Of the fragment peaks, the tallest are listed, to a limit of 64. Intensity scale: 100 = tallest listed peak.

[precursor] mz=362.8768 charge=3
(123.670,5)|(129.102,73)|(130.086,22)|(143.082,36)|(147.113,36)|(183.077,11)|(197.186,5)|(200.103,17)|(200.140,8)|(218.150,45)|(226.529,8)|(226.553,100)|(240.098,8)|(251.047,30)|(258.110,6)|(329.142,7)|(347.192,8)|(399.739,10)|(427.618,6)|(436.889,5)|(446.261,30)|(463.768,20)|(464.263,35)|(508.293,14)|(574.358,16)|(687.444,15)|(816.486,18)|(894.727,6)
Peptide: AAQELKVEAK (99%)
Calculated mass: 1085.6081 Da; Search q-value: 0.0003; Protein's organism: Fervidobacterium pennivorans; Neutral mass: 1085.609 Da
Annotated peaks: 147.113 y1; 218.150 y2; 347.192 y3; 446.261 y4; 574.358 y5; 687.444 y6; 816.486 y7; 508.293 y9++; 143.082 b2; 129.102 y1-H2O; 130.086 y1-NH3; 200.140 y2-H2O; 399.739 y7-H2O++; 463.768 y8-H2O++; 464.263 y8-NH3++; 200.103 internal AQ; 240.098 internal QE-H2O; 258.110 internal QE

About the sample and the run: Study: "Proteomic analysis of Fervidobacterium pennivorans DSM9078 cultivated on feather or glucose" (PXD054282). Sample: Fervidobacterium pennivorans DSM 9078. Digestion enzyme: trypsin. What were the spectra measured on? Orbitrap Exploris 480.